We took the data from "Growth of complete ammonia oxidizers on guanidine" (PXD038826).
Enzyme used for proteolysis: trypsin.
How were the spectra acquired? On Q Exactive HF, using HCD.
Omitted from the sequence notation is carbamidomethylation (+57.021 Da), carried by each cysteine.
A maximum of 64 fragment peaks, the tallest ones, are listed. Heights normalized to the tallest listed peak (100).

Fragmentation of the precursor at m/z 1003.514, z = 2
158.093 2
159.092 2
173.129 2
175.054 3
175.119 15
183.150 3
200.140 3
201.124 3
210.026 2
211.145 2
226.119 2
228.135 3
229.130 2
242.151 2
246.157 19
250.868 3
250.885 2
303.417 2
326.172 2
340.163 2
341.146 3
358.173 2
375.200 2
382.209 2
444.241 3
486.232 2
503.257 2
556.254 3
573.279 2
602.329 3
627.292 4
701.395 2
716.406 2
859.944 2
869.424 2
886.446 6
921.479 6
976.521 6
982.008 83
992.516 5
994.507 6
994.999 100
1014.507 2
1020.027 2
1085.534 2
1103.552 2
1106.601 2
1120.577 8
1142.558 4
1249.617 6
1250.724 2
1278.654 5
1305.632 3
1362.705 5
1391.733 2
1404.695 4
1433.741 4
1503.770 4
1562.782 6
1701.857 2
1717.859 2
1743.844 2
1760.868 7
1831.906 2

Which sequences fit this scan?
{"[+43.0058]-MIREALEQAGYVVQEAR": "90%"}

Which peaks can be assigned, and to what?
parent-NH3++ 994.999 | y2+ 246.157 | y1+ 175.119 | y10+ 1120.577 | b15+ 1760.868 | y11+ 1249.617 | b7+ 886.446 | y8+ 921.479 | y14+ 1562.782 | parent-H2O++ 994.507 | y9+ 992.516 | y12+ 1362.705 | b13+ 1503.770 | y13+ 1433.741 | b5-NH3+ 627.292 | b12+ 1404.695 | b10+ 1142.558 | b3+ 444.241 | internal VQ-CO 200.140 | b1+ 175.054 | b4-NH3+ 556.254 | b11+ 1305.632 | y5+ 602.329 | internal VQ 228.135 | b9+ 1085.534 | b15-NH3+ 1743.844 | y4+ 503.257 | y1-NH3+ 158.093 | y2-NH3+ 229.130 | y4-NH3+ 486.232 | b4+ 573.279 | b16+ 1831.906 | y3-NH3+ 358.173 | b7-NH3+ 869.424 | b8+ 1014.507 | y15-NH3+ 1701.857 | y6+ 701.395 | y15++ 859.944 | y3+ 375.200 | y10-NH3+ 1103.552

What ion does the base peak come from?
That peak, m/z 994.999, is parent-NH3++: the whole peptide after loss of ammonia.

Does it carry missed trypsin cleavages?
1: after R3.

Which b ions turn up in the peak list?
b1, b3, b4, b7, b8, b9, b10, b11, b12, b13, b15 and b16.

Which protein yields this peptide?
Signal transduction response regulator, receiver domain (NITINOP_1102, A0A0S4KRW6), residues 16 to 32.